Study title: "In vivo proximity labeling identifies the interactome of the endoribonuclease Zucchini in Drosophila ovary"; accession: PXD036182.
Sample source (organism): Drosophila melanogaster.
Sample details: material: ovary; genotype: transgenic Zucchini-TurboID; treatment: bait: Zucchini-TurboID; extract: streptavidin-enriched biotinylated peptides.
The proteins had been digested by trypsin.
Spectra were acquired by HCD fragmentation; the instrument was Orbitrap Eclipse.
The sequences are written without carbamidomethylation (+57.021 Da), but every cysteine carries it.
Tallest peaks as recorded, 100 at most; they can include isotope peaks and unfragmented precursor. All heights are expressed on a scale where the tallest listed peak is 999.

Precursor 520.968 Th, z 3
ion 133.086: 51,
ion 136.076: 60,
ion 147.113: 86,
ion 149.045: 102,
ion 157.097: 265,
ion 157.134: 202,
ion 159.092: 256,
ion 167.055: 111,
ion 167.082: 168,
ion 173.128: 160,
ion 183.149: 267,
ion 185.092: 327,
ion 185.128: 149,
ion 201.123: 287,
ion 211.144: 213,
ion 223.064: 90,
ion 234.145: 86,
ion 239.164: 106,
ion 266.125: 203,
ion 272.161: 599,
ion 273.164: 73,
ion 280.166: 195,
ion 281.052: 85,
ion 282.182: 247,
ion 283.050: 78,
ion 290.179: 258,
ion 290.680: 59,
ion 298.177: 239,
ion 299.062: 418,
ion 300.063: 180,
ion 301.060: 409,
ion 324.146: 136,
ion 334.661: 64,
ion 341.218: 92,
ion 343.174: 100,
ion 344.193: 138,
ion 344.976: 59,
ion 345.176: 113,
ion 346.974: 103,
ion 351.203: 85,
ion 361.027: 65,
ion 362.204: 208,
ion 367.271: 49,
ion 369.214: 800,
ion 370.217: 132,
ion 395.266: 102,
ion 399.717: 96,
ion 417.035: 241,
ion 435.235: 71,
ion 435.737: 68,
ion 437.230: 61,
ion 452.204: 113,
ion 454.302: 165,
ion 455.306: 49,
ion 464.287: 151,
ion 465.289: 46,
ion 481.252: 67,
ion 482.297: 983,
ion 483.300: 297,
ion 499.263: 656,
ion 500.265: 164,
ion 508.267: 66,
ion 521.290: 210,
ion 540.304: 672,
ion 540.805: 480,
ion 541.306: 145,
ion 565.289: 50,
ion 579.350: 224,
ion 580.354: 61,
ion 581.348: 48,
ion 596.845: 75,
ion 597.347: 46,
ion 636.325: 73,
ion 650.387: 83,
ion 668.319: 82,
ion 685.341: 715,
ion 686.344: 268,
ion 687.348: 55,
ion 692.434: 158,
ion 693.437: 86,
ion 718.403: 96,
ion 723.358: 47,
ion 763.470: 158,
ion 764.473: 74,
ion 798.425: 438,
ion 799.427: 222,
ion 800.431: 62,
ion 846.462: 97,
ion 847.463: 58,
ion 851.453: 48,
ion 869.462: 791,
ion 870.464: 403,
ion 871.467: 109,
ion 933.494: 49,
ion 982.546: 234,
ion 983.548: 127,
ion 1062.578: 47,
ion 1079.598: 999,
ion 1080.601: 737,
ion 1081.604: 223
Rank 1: PSLAIPLALWHQSK
Est. probability: 0.99
Mods: none
Chemical formula: C74H117N19O18
Explained intensity: 84%
Bond coverage: 12 of 13
Protein's organism: Drosophila melanogaster
Peptide ends: one end was not made by the enzyme
Residues the ladder does not order: P1-S2
Matched peaks: 1079.598: y9, 482.297: b5, 369.214: b4, 869.462: y7, 1080.601: y9 M+1, 685.341: y5, 540.304: y9++, 499.263: y4, 272.161: int. SLA, 540.805: y9++ M+1, 798.425: y6, 870.464: y7 M+1, 185.092: b2, 483.300: b5 M+1, 201.123: int. SL, 686.344: y5 M+1, 183.149: int. IP-CO, 157.097: a2, 159.092: imm(W), 282.182: int. AIP, 298.177: b3, 982.546: y8, 579.350: b6, 1081.604: y9 M+2, 799.427: y6 M+1, 211.144: int. IP, 362.204: y3, 266.125: int. HQ, 157.134: int. LA-CO, 280.166: b3-H2O, 167.082: b2-H2O, 454.302: a5, 500.265: y4 M+1, 173.128: int. SL-CO, 692.434: b7, 763.470: b8, 464.287: b5-H2O, 185.128: int. LA, 541.306: y9++ M+2, 344.193: y3-H2O, 324.146: int. WH, 370.217: b4 M+1, 983.548: y8 M+1, 345.176: y3-NH3, 452.204: int. WHQ, 871.467: y7 M+2, 395.266: int. LAIP, 343.174: y5++, 718.403: int. PLALWH, 399.717: y6++, 341.218: a4, 234.145: y2, 693.437: b7 M+1, 147.113: y1, 351.203: b4-H2O, 668.319: y5-NH3, 596.845: y10++, 764.473: b8 M+1, 273.164: int. SLA M+1, 435.235: y7++, 435.737: y7++ M+1, 481.252: y4-H2O, 508.267: int. ALWH, 334.661: y5-NH3++, 800.431: y6 M+2, 437.230: int. LWH, 580.354: b6 M+1, 687.348: y5 M+2, 565.289: int. LWHQ, 455.306: a5 M+1, 581.348: int. PLALW, 851.453: y7-H2O, 1062.578: y9-NH3, 597.347: y10++ M+1, 465.289: b5-H2O M+1